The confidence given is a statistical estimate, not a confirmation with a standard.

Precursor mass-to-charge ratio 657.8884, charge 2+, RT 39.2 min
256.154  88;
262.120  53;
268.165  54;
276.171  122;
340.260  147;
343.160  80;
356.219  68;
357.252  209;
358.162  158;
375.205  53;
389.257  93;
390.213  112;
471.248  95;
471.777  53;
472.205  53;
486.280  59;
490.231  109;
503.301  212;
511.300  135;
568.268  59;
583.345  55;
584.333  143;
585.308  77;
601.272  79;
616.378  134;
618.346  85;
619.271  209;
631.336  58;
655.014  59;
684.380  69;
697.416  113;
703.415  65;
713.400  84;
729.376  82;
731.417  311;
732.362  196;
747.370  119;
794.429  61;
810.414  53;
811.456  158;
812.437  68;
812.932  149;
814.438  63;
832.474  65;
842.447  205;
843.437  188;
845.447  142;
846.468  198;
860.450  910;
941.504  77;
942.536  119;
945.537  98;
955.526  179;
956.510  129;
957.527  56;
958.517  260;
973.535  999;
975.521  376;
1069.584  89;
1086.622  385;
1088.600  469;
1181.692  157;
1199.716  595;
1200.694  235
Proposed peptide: LLIEDLNFKLP
Match confidence: very strong
Other candidates: none close
Mods: none
Chemical formula: C63H103N13O17
Calculated mass: 1313.7595 Da
Precursor mass error: +2.1 ppm
Share of listed intensity explained: 43%
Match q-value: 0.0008
Species: Myxococcus xanthus
Measured neutral mass: 1313.762 Da
Peptide ends: one end was not made by the enzyme
Identified fragments: b3 = 340.26 | int DLN = 343.16 | int LIE = 356.22 | y3 = 357.25 | int IED = 358.16 | int LNF = 375.21 | int FKL = 389.26 | int NFK = 390.21 | int LIED = 471.25 | int EDLN = 472.21 | int DLNF = 490.23 | int LNFK = 503.30 | b5 = 584.33 | b6 = 697.42 | b7-NH3 = 794.43 | b7 = 811.46 | y7 = 846.47 | b8-NH3 = 941.50 | b8 = 958.52 | y8 = 975.52 | b9-NH3 = 1069.58 | b9 = 1086.62 | y9 = 1088.60 | b10-H2O = 1181.69 | b10 = 1199.72

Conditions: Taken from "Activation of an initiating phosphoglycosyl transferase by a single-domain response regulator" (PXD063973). Organism: Myxococcus xanthus DK 1622. The sample: strain: DK1622 background; material: cells. Peptides were produced with trypsin as the protease. Instrument used: Orbitrap Exploris 480. Fragmentation used: HCD.